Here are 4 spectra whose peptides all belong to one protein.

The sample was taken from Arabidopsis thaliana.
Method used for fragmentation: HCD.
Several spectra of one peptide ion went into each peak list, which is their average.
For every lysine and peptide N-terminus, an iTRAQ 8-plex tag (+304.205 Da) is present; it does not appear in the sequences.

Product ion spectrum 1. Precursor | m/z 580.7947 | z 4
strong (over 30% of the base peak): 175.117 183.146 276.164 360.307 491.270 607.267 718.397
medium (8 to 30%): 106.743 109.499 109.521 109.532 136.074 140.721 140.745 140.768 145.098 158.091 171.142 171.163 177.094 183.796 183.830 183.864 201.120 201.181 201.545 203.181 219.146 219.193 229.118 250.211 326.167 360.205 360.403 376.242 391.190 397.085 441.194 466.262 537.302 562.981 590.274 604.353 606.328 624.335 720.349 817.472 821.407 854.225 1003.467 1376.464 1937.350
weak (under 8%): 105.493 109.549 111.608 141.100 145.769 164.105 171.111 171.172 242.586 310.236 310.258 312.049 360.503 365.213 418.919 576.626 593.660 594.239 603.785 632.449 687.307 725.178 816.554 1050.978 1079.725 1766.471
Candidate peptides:
  ADLNVPLDDNQTITDDTR 99%
Explained peaks: y1-NH3 = 158.091, y1 = 175.117, y2 = 276.164, int(PLD) = 326.167, b1 = 376.242, y3 = 391.190, int(PLDD) = 441.194, b2 = 491.270, b3 = 604.353, y5 = 607.267, b4 = 718.397, y6 = 720.349, b5 = 817.472, y7 = 821.407

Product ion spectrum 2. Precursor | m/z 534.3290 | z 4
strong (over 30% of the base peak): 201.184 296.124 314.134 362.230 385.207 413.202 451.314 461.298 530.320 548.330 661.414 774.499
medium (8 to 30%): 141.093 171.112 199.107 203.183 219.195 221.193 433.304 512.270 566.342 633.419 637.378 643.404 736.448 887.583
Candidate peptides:
  GVSLLLPTDVVVADK 99%
Explained peaks: int(VA) = 171.112, int(PT) = 199.107, int(PTD-H2O) = 296.124, int(PTD) = 314.134, b1 = 362.230, int(VVAD) = 385.207, int(PTDV) = 413.202, a2 = 433.304, y1 = 451.314, b2 = 461.298, int(PTDVV) = 512.270, b3-H2O = 530.320, b3 = 548.330, y2 = 566.342, a4 = 633.419, y3 = 637.378, b4-H2O = 643.404, b4 = 661.414, y4 = 736.448, b5 = 774.499, b6 = 887.583

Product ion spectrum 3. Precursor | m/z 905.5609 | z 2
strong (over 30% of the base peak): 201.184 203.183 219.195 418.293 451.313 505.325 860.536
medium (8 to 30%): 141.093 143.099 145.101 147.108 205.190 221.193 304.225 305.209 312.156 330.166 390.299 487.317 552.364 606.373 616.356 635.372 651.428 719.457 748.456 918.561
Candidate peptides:
  LSELLGIEVTK 99%
Explained peaks: cleaved tag = 305.209, int(SEL-H2O) = 312.156, int(SEL) = 330.166, a1 = 390.299, b1 = 418.293, y1 = 451.313, b2-H2O = 487.317, b2 = 505.325, y2 = 552.364, a3 = 606.373, b3-H2O = 616.356, y3 = 651.428, b5 = 860.536

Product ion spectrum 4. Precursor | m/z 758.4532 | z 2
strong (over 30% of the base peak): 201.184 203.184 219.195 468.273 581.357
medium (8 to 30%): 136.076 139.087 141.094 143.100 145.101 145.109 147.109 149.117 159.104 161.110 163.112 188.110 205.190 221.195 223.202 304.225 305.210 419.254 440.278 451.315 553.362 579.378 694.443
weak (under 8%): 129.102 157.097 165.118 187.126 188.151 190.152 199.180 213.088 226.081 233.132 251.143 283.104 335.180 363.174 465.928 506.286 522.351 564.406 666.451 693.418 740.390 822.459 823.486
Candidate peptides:
  YLIENGAK 99%
Explained peaks: imm Y = 136.076, cleaved tag = 305.210, a1 = 440.278, y1 = 451.315, b1 = 468.273, y2 = 522.351, a2 = 553.362, y3 = 579.378, b2 = 581.357, a3 = 666.451, y4 = 693.418, b3 = 694.443, y5 = 822.459, b4 = 823.486

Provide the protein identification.
Phosphoglycerate kinase 1, chloroplastic (PGK1, Q9LD57).

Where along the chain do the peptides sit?
ADLNVPLDDNQTITDDTR (99-116), YLIENGAK (126-133), LSELLGIEVTK (159-169), GVSLLLPTDVVVADK (337-351).

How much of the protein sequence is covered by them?
The coverage comes to 52 of 481 residues, or 11%.